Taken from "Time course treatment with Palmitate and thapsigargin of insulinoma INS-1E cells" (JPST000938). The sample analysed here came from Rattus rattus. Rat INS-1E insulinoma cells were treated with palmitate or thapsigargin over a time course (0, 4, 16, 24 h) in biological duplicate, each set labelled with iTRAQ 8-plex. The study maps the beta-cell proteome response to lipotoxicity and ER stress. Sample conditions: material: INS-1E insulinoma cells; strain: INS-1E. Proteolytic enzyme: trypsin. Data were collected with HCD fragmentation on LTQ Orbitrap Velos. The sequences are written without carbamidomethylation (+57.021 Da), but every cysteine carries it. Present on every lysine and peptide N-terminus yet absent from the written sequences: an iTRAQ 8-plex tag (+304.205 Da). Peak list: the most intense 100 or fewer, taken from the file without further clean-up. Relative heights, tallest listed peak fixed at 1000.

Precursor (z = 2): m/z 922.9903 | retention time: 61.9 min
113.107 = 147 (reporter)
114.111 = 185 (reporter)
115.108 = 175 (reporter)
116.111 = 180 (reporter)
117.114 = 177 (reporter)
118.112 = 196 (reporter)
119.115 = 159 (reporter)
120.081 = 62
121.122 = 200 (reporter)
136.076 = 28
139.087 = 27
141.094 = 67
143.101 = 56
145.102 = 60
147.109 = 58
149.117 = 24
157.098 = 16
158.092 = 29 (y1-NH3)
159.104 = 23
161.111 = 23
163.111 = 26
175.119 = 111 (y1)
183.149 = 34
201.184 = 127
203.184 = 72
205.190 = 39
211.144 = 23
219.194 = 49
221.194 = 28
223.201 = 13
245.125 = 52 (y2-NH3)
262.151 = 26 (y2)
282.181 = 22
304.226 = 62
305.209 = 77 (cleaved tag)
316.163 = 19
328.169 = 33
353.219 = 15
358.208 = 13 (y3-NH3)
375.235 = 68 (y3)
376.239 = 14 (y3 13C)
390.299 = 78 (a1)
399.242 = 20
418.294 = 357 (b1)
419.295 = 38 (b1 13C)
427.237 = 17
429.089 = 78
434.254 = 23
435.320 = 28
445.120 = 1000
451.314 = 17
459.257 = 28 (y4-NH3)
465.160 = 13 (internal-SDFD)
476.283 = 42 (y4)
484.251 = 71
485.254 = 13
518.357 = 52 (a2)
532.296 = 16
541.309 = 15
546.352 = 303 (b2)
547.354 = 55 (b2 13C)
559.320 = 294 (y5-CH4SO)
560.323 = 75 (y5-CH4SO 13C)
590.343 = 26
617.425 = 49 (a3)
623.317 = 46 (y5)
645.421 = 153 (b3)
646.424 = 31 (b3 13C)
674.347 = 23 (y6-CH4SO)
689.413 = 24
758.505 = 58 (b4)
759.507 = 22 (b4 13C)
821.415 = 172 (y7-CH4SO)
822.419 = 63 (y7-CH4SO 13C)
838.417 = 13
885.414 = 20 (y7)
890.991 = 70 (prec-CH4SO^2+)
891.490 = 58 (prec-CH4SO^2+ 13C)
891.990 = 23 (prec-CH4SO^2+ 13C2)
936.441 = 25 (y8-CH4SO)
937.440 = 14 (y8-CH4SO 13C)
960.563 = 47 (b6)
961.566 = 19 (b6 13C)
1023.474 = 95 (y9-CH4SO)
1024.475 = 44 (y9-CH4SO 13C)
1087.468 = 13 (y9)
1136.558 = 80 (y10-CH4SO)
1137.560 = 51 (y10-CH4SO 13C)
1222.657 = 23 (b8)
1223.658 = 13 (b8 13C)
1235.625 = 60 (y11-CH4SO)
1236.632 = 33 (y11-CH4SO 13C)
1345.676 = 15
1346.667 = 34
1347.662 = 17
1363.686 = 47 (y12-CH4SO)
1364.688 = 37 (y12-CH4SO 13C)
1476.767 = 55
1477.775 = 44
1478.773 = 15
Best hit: LQVISDFDM[+15.9949]TLSR - firm
Modifications: oxidation on M9
Formula: C73[13C]7H133N20[15N]O26S
Theoretical neutral mass: 1843.9657 Da
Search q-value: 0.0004
Precursor neutral mass: 1843.966 Da
Order taken from the database: S5-D6, F7-D8